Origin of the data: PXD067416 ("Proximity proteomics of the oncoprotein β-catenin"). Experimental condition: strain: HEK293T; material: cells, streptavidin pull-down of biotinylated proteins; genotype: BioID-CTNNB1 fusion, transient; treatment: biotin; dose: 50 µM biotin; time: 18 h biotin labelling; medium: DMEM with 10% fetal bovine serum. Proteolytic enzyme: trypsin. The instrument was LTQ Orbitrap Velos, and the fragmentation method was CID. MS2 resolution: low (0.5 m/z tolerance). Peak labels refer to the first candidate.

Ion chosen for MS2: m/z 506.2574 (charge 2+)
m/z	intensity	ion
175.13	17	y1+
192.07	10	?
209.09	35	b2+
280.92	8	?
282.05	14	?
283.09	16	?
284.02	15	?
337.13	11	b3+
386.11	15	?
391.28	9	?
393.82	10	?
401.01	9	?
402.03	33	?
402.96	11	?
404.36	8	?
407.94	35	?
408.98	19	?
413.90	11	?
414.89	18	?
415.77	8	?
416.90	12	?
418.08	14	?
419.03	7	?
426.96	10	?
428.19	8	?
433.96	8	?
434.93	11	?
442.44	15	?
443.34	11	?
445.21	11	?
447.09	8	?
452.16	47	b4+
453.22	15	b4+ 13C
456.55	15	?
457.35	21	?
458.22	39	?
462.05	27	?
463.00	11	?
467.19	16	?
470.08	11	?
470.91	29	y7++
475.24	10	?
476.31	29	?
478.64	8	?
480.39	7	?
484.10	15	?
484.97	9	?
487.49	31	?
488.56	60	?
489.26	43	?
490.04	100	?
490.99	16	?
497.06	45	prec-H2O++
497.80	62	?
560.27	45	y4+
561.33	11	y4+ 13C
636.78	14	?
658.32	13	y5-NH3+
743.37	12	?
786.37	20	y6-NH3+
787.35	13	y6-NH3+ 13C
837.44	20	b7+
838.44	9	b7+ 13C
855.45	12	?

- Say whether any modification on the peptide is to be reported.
  Nope.

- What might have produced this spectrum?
  AHQDTQRR
ID confidence: 95%

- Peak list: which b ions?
  b2, b3, b4 and b7.

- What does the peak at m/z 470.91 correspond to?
  That peak, m/z 470.91, is y7++: the last 7 residues (HQDTQRR), charge 2+.

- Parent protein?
  Catenin beta-1 (CTNNB1, P35222), residues 543 to 550.